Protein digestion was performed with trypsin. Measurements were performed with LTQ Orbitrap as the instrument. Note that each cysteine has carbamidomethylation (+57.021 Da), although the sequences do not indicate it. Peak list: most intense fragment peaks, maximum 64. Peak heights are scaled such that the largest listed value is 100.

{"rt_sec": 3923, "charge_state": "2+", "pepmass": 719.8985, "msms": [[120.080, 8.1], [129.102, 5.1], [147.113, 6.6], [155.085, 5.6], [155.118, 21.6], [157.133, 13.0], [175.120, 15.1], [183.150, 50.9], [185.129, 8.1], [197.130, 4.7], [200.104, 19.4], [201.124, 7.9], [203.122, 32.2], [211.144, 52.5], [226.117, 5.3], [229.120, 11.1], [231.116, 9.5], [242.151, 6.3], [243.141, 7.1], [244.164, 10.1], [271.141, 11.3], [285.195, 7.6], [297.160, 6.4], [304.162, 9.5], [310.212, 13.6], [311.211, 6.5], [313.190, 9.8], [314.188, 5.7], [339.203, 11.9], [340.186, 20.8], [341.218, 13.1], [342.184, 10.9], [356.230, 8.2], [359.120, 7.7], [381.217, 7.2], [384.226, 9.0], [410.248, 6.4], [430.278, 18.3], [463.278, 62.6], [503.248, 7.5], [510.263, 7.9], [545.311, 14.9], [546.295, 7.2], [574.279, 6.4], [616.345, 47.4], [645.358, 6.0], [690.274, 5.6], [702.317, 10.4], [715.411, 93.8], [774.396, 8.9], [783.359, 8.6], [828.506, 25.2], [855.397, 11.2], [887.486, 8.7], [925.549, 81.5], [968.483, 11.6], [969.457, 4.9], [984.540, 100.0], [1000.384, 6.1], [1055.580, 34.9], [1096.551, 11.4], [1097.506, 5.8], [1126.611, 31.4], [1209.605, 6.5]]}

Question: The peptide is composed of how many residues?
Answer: Its length is 14 residues.

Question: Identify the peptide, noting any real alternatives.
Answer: AGALAAPIEIVEER
How sure: 0.99
Also possible: nothing close

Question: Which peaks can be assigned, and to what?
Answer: y1+ 175.120 | b3+ 200.104 | internal GAL 242.151 | a4+ 285.195 | y2+ 304.162 | b4+ 313.190 | internal PIE 340.186 | a5+ 356.230 | b5+ 384.226 | y5+ 645.358 | y6+ 774.396 | y7+ 887.486 | y8+ 984.540 | y9+ 1055.580 | y10+ 1126.611